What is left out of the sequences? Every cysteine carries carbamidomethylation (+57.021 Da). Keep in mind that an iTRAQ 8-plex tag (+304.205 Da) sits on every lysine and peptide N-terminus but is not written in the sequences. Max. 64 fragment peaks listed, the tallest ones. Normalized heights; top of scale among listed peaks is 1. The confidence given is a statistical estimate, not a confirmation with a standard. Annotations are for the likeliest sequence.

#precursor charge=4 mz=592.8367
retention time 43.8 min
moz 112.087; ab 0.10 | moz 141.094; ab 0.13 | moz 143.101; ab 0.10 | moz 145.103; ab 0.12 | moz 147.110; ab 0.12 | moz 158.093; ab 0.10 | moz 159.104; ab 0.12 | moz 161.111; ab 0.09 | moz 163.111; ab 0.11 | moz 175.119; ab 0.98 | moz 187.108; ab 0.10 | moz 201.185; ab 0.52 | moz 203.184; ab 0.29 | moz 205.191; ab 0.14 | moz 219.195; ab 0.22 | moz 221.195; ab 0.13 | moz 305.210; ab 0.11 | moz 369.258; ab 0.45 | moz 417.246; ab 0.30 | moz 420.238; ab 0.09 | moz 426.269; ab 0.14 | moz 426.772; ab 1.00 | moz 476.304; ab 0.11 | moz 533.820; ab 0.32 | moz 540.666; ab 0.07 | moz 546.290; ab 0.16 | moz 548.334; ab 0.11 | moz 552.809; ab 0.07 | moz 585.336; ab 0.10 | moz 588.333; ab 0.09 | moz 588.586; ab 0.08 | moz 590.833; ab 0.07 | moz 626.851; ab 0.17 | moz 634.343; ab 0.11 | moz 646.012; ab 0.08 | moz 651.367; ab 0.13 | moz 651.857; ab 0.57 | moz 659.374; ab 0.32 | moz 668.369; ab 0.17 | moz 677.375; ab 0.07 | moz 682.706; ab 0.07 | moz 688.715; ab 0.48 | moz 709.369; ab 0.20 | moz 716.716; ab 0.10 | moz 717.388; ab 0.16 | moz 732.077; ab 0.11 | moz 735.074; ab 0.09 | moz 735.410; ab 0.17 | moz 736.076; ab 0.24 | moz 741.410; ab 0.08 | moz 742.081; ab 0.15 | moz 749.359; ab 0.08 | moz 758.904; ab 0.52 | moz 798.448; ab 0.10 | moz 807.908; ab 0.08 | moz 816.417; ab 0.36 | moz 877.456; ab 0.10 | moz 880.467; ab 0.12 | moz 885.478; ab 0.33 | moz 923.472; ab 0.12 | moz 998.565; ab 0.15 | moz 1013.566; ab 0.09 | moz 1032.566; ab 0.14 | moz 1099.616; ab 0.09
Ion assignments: immonium R-17 = 112.087 | y1-17 = 158.093 | y1 = 175.119 | whole tag = 305.210 | b1^2+ = 369.258 | y3 = 417.246 | b2^2+ = 426.772 | b3^2+ = 476.304 | b4^2+ = 533.820 | y4 = 546.290 | y10-18^2+ = 585.336 | p-18^4+ = 588.333 | p-17^4+ = 588.586 | b6^2+ = 626.851 | b12^3+ = 651.367 | y11^2+ = 651.857 | y5 = 659.374 | b7-18^2+ = 668.369 | b7^2+ = 677.375 | y12^2+ = 709.369 | b14^3+ = 732.077 | y13^2+ = 758.904 | y6-17 = 798.448 | y14-17^2+ = 807.908 | y14^2+ = 816.417 | y7-17 = 885.478 | y8-17 = 998.565 | y9-17 = 1099.616
Peptide matches:
  KDVDDATLSRLELER [near certain]
PTMs: only the fixed ones; Elemental formula: C87[13C]14H174N28[15N]2O34; Precursor mass error: -1.8 ppm; Share of listed intensity explained: 59%; Bonds covered: 10 of 14; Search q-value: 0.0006; Protein: Peripherin (Prph, P21807); Position in protein: 199-213; Stretches of unproven order: D5-A6, L8-R10, L13-E14

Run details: The specimen is from Rattus rattus. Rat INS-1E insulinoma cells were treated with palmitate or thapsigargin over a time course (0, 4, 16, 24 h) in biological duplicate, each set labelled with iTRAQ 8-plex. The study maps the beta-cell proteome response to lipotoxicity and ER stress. Recorded for this sample: material: INS-1E insulinoma cells; strain: INS-1E. Protease for the digest: trypsin. The fragmentation method was HCD, and the measurements were made on LTQ Orbitrap Velos.